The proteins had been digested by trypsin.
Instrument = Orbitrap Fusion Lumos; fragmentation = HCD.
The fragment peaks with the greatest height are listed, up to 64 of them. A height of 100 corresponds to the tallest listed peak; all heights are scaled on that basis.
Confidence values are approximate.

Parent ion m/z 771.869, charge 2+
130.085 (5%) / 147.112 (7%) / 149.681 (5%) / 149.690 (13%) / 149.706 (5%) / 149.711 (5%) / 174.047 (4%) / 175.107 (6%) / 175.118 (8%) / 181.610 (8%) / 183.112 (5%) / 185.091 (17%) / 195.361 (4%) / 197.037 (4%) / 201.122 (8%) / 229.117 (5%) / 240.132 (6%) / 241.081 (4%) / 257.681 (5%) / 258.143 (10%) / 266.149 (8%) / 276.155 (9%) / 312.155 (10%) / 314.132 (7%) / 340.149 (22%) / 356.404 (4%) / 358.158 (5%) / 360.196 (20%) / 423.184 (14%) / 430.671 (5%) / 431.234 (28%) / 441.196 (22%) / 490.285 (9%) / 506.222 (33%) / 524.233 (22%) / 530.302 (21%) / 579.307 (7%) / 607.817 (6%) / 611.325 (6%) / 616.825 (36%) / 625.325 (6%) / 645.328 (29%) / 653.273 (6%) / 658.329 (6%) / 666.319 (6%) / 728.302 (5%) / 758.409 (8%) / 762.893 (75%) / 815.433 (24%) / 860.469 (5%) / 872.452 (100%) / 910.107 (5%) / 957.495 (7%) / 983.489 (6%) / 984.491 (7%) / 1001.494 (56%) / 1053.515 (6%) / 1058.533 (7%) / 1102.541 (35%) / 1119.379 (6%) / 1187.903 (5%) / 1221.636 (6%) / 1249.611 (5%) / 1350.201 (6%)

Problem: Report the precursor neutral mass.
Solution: The expression (m/z − 1.00728) × 2 evaluates to 1541.723 Da.

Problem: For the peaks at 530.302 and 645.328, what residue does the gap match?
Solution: Spacing 115.026 -> aspartate (D), residue mass 115.027.

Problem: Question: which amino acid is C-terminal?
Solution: R, arginine.

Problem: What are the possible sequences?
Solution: [Gln->pyro-Glu]-QEVTTEGGLDVAGQR 99%

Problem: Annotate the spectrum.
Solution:
m/z 175.118: y1
m/z 183.112: int. VT-H2O
m/z 201.122: int. VT
m/z 229.117: int. EV
m/z 241.081: b2
m/z 312.155: a3
m/z 340.149: b3
m/z 360.196: y3
m/z 423.184: b4-H2O
m/z 431.234: y4
m/z 441.196: b4
m/z 524.233: b5-H2O
m/z 530.302: y5
m/z 645.328: y6
m/z 653.273: b6-H2O
m/z 728.302: b7
m/z 758.409: y7
m/z 815.433: y8
m/z 872.452: y9
m/z 983.489: y10-H2O
m/z 1001.494: y10
m/z 1102.541: y11

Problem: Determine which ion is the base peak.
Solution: That peak, m/z 872.452, is y9: the last 9 residues (GGLDVAGQR), charge 1+.

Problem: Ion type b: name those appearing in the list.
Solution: b2, b3, b4 and b7.

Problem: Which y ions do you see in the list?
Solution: y1, y3, y4, y5, y6, y7, y8, y9, y10 and y11.